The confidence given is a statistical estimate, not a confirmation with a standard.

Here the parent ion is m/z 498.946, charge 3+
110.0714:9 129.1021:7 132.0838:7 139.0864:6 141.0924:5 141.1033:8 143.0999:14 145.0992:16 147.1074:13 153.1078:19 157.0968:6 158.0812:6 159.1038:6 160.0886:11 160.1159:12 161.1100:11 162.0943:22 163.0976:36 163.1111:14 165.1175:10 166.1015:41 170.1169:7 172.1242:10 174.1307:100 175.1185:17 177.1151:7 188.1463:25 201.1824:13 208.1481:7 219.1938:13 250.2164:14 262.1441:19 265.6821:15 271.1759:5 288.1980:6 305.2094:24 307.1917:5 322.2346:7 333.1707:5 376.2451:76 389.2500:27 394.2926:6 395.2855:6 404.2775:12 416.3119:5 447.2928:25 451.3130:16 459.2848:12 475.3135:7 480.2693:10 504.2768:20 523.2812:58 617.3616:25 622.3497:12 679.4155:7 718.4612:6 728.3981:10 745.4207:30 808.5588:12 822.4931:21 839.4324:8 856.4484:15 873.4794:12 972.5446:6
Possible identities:
#1 [iTRAQ8plex]-AM[Oxidation]VQQLDTLR [very high]
PTMs: an iTRAQ 8-plex tag on the N-terminus and oxidation on M2
Elemental formula: C56[13C]7H111N18[15N]O20S
Theoretical neutral mass: 1493.8179 Da
Intensity explained: 35%
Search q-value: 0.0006
Protein match: Apolipoprotein A-IV (APOA4, Q32PJ2)
Location: 317-326
Marked peaks: 175.1185 is y1; 271.1759 is y2-NH3; 288.1980 is y2; 305.2094 is tag ion; 376.2451 is b1; 389.2500 is y3; 459.2848 is b2-CH4SO; 504.2768 is y4; 523.2812 is b2; 617.3616 is y5; 622.3497 is b3; 728.3981 is y6-NH3; 745.4207 is y6; 856.4484 is y7-NH3; 873.4794 is y7; 972.5446 is y8

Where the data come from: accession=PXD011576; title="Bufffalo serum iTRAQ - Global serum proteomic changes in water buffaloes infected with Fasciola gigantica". Organism of origin: Bos taurus. The study examines how infection with the liver fluke Fasciola gigantica changes the serum proteome of water buffaloes, in search of diagnostic biomarkers. Infected and mock-infected buffaloes were sampled at 3, 42 and 70 days post-infection, and pooled serum samples were compared by iTRAQ 8-plex labelling. Selected proteins were then validated by PRM. Serum depleted of abundant proteins (ProteoMiner), trypsin digested, iTRAQ 8-plex labelled, pooled, high-pH reversed-phase fractionated; nanoLC C18 on Orbitrap Fusion Lumos, positive DDA. Sample conditions: material: serum; extract: abundant protein depletion (ProteoMiner), tryptic peptides. Proteins were proteolysed with trypsin. Acquired with HCD fragmentation.